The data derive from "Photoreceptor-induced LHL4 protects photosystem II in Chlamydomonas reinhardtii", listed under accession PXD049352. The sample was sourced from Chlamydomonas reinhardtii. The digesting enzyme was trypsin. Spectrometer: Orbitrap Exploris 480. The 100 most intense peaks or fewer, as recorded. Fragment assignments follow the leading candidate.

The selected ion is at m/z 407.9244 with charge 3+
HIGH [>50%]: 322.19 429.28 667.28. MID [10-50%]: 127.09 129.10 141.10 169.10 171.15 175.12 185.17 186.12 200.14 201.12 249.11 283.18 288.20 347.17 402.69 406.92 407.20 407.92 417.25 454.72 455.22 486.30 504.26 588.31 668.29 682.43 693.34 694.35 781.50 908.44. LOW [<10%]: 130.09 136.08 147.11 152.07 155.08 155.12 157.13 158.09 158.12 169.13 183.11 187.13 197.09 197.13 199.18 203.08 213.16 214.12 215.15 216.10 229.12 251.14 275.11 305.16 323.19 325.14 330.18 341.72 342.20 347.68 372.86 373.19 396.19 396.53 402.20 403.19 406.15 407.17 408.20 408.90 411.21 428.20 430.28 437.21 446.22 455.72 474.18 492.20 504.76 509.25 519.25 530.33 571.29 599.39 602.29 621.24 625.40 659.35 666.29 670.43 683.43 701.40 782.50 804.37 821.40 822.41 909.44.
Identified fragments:
147.11 y1 +K
429.28 y4 +PGK
215.15 y4^2
625.40 y6 +PV
682.43 y7 +G
341.72 y7^2
781.50 y8 +V
229.12 b2 +N[Deamidated]I
342.20 b3 +L
129.10 y1-H2O
130.09 y1-NH3
201.12 a2
430.28 y4 M+1
683.43 y7 M+1
782.50 y8 M+1
Best hit: N[Deamidated]ILVVGPVPGKK
Probability correct: 98%
PTMs: deamidation on N1; Molecular formula: C57H100N14O15; Monoisotopic mass: 1220.7493 Da; Share of listed intensity explained: 18%; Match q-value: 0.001; From protein: Cytochrome f (petA, P23577); Residues: 142-153; Species: Chlamydomonas reinhardtii; Residues whose order the peaks leave open: N1-I2, P7-V8, P9-K11